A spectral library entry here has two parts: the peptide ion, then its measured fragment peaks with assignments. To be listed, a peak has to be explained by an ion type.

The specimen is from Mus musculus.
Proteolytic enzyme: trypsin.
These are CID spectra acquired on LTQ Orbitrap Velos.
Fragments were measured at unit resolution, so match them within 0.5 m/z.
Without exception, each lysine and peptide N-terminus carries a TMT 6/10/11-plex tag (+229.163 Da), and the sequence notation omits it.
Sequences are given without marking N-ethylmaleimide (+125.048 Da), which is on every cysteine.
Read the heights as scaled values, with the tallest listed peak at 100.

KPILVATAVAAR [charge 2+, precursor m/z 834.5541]
559.44 = 14.9 (a1)
587.48 = 45.9 (b1)
591.35 = 12.4 (b7²⁺)
627.03 = 17.3 (b8²⁺)
676.45 = 17.4 (b9²⁺)
711.99 = 8.2 (b10²⁺)
797.44 = 3.9 (b3)
825.60 = 10.0 (p-H2O²⁺)
871.55 = 3.6 (y9)
910.71 = 3.6 (b4)
1009.68 = 5.2 (b5)
1081.63 = 100.0 (y11)
1082.61 = 24.3 (y11 isotope)
1351.83 = 4.4 (b9)
1422.81 = 4.3 (b10)
1493.89 = 5.8 (b11)
Posterior probability: 0.99